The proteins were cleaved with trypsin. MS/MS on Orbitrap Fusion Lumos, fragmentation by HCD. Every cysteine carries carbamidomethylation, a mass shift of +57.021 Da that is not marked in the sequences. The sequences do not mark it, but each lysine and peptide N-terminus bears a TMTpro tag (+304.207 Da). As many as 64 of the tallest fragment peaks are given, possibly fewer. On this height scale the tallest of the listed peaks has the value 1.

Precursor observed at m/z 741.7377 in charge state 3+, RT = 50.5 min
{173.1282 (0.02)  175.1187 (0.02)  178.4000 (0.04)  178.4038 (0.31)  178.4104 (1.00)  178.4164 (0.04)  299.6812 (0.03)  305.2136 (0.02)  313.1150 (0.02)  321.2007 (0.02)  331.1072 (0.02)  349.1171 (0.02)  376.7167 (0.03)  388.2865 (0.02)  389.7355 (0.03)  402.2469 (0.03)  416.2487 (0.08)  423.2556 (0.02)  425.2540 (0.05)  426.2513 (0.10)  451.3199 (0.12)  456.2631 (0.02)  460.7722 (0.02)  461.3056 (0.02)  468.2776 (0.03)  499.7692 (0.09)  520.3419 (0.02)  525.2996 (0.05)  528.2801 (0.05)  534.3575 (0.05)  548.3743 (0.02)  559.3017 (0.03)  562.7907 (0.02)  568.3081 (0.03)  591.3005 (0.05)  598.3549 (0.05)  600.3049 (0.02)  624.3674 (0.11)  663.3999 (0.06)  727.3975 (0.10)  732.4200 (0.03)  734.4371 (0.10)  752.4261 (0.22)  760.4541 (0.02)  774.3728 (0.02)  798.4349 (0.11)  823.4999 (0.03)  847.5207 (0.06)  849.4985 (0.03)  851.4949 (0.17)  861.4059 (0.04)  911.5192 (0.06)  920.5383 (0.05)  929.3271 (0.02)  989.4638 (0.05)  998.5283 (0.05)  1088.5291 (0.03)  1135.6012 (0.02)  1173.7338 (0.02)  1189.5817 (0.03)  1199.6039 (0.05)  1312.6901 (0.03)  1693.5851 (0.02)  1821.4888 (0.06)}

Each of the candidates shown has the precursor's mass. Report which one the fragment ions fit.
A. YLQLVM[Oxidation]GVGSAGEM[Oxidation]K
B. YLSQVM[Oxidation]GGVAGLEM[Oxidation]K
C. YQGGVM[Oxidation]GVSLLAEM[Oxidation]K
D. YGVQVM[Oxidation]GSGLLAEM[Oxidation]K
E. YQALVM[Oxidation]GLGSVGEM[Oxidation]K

The answer is D, YGVQVM[Oxidation]GSGLLAEM[Oxidation]K. Matched fragment ions of the b and y series: 5 for A, 5 for B, 10 for C, 15 for D and 5 for E.

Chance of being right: 0.99
Explained peaks: 299.6812 (y2(2+)); 305.2136 (intact tag); 349.1171 (int(M[Oxidation]GSG)); 451.3199 (y1); 456.2631 (y5(2+)); 468.2776 (b1); 525.2996 (b2); 534.3575 (y2-CH4SO); 598.3549 (y2); 624.3674 (b3); 663.3999 (y3-CH4SO); 727.3975 (y3); 734.4371 (y4-CH4SO); 752.4261 (b4); 798.4349 (y4); 823.4999 (a5); 847.5207 (y5-CH4SO); 851.4949 (b5); 911.5192 (y5); 998.5283 (b6); 1135.6012 (b9-CH4SO); 1199.6039 (b9); 1312.6901 (b10)